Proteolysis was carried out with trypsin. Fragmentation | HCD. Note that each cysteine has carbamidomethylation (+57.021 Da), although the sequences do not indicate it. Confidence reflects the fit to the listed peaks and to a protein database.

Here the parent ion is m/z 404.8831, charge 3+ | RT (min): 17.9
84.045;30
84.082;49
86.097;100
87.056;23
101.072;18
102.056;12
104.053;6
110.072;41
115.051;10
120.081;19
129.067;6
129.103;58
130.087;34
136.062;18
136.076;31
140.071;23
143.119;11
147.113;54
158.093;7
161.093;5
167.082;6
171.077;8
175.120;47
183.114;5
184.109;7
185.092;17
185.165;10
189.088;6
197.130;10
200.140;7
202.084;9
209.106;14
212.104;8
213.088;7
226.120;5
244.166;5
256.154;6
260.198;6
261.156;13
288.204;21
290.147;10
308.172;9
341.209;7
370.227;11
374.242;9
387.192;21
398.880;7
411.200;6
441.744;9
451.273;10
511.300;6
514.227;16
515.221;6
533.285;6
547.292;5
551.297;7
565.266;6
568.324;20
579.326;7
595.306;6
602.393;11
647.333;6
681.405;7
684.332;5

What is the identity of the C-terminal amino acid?
Residue: lysine (K).

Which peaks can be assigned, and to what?
y1 +K 147.113, y2 +N 261.156, y3 +L 374.242, y4 +H 511.300, y4^2 256.154, y5 +G 568.324, y6 +L 681.405, y6^2 341.209, y8^2 +SN 441.744, y1-18 129.103, y1-17 130.087, y5-17 551.297, b2-18 212.104, b2-17 213.088, b5-18 514.227, b7-18 684.332, b8-18^2 411.200, a1 101.072, precursor-18^3 398.880, int(LGH) 308.172, imm Q-17 84.045, imm K-17 84.082, imm L/I 86.097, imm N 87.056, imm H 110.072

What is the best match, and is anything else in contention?
1. QTTSNLGHLNK | 99%

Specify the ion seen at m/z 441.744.
The signal at m/z 441.744 is annotated y8^2: the last 8 residues (SNLGHLNK), charge 2+.

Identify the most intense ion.
That peak, m/z 86.097, is imm L/I: the immonium ion of leucine or isoleucine.

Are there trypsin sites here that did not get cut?
Missed cleavages: none.

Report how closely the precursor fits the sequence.
Since the calculated m/z is 404.8826, the error works out to +1.3 ppm.